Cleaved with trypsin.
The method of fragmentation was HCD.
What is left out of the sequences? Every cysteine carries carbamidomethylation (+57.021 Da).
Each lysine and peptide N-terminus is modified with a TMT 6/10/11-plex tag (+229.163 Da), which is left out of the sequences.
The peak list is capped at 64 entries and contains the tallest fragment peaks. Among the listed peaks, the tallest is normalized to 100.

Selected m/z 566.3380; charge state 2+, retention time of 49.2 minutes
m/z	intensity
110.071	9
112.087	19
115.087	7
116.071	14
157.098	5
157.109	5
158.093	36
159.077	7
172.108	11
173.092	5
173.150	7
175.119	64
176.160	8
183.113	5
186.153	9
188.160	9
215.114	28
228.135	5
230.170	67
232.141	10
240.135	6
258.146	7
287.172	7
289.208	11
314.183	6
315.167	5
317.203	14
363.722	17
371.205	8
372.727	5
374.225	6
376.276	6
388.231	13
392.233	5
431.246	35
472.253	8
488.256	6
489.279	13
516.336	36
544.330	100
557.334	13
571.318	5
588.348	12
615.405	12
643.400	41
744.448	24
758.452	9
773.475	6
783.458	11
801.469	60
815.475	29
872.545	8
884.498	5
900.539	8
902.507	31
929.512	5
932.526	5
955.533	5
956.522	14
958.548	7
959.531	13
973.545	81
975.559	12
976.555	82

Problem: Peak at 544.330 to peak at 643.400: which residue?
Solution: The interval measures 99.070 and matches valine (V), residue mass 99.068.

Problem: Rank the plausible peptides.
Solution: SGGIVTGVGR
Confidence in the match: 99%

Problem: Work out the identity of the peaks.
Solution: y1 (175.119), y2 (232.141), y4 (388.231), y5 (489.279), y6 (588.348), y8 (758.452), y9 (815.475), b1 (317.203), b2 (374.225), b3 (431.246), b4 (544.330), b5 (643.400), b6 (744.448), b7 (801.469), b8 (900.539), y1-H2O (157.109), y1-NH3 (158.093), y2-NH3 (215.114), y3-NH3 (314.183), y4-NH3 (371.205), y5-NH3 (472.253), y6-NH3 (571.318), b7-H2O (783.458), a1 (289.208), a4 (516.336), a5 (615.405), a7 (773.475), a8 (872.545), prec-H2O++ (557.334), int(GV) (157.098), int(TG) (159.077), int(GGI) (228.135), int(VTG-H2O) (240.135), int(VTG) (258.146), int(TGVG) (315.167), R-NH3 immonium (112.087), tag ion (230.170)

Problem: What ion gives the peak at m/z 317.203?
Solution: mz=317.203; ion=b1; description=the first residue (S), charge 1+

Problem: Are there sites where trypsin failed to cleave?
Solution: No missed sites.

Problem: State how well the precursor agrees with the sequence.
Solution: Calculation gives m/z 566.3378, hence an error of +0.3 ppm.

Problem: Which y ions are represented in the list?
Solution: y1, y2, y4, y5, y6, y8 and y9.